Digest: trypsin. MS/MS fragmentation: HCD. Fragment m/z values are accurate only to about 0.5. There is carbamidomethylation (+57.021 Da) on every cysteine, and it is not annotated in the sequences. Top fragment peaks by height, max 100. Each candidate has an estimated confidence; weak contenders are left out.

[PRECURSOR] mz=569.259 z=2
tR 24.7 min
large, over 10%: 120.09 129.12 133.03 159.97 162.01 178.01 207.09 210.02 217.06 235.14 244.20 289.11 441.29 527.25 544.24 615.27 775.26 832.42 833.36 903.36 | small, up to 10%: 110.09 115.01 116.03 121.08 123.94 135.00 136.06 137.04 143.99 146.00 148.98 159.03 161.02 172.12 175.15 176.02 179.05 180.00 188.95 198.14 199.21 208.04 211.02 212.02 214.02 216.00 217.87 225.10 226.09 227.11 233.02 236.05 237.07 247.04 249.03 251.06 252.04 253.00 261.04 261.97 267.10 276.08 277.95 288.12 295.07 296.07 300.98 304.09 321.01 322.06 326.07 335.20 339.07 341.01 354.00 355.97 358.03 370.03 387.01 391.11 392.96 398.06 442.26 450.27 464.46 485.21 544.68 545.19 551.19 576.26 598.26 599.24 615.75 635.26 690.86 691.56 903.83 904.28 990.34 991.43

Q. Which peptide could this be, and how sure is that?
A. FSAGCAPGSQR 99%

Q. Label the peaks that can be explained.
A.
  175.15 y1
  207.09 a2
  217.06 b2-H2O
  235.14 b2
  288.12 b3-H2O
  335.20 a4
  527.25 y5-NH3
  544.24 y5
  576.26 b6-H2O
  598.26 y6-NH3
  615.27 y6
  775.26 y7
  832.42 y8
  833.36 y8 isotope
  903.36 y9
  990.34 y10
  991.43 y10 isotope

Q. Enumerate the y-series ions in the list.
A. y1, y5, y6, y7, y8, y9 and y10.

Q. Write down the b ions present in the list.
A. b2.